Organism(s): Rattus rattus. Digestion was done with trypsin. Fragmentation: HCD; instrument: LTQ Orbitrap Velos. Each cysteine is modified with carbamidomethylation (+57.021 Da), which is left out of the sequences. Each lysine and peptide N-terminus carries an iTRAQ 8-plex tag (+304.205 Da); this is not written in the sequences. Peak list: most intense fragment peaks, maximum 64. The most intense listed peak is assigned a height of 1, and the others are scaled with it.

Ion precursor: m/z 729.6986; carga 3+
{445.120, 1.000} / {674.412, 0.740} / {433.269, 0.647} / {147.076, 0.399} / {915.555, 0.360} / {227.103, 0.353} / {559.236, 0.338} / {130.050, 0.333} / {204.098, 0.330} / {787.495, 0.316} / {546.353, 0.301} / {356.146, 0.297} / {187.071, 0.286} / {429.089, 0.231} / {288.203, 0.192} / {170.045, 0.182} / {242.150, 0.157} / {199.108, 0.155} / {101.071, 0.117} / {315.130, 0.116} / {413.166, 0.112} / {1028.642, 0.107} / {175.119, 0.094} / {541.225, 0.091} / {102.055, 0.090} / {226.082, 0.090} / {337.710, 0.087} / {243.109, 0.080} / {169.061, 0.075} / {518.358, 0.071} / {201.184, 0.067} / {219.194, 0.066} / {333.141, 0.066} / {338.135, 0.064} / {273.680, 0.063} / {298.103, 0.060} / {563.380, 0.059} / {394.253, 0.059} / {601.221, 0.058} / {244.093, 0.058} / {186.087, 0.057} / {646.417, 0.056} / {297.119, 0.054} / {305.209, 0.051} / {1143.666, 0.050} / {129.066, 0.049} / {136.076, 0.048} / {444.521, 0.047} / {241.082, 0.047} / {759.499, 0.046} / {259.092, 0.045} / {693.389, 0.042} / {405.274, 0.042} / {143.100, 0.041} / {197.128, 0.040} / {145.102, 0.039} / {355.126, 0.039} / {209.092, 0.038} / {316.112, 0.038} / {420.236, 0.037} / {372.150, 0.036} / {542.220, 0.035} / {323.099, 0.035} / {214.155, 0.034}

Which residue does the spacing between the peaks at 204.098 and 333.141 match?
That is a gap of 129.043, so it matches glutamate (E) (residue mass 129.043).

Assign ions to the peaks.
147.08 y1+, 204.10 y2+, 333.14 y3+, 559.24 y5+, 433.27 b1+, 546.35 b2+, 674.41 b3+, 787.50 b4+, 915.56 b5+, 1028.64 b6+, 1143.67 b7+, 129.07 y1-H2O+, 130.05 y1-NH3+, 186.09 y2-H2O+, 187.07 y2-NH3+, 315.13 y3-H2O+, 316.11 y3-NH3+, 541.23 y5-H2O+, 405.27 a1+, 518.36 a2+, 646.42 a3+, 759.50 a4+, 199.11 internal EP-CO, 209.09 internal EP-H2O, 214.16 internal LQ-CO, 226.08 internal NE-H2O, 227.10 internal EP, 241.08 internal EE-H2O, 242.15 internal LQ, 243.11 internal NQ, 244.09 internal NE, 259.09 internal EE, 338.14 internal EPE-H2O, 356.15 internal EPE, 372.15 internal QNE, 413.17 internal PEEG, 101.07 immonium Q, 102.06 immonium E, 305.21 whole tag, 542.22 y5-H2O+ isotope

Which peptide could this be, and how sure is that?
1) QLQIQIDNQNEPEEGQ (firm)